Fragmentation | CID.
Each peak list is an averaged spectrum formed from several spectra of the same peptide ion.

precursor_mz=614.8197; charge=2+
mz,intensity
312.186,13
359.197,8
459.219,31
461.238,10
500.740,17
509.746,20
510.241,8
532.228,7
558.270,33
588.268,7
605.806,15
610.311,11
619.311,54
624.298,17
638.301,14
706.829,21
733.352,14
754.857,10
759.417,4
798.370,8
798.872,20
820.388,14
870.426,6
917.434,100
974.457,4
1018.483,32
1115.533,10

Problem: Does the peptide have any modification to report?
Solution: Negative.

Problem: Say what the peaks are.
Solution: y8 at 917.434, y5 at 619.311, y10 2+ at 558.270, y9 at 1018.483, y8 2+ at 459.219, y9 2+ at 509.746, y9-H2O 2+ at 500.740, precursor-H2O 2+ at 605.806, y6 at 733.352, y7 at 820.388, b3 at 312.186, b6 at 610.311, y10 at 1115.533, y3 at 359.197, y9 2+ M+1 at 510.241, b8 at 870.426

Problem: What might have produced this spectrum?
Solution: LPTPSNPYPSR
Confidence in the match: 99%

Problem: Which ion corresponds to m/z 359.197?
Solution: m/z 359.197 is identified as y3, representing the last 3 residues (PSR), charge 1+.

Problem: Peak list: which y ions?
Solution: y3, y5, y6, y7, y8, y9 and y10.

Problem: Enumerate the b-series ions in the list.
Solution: b3, b6 and b8.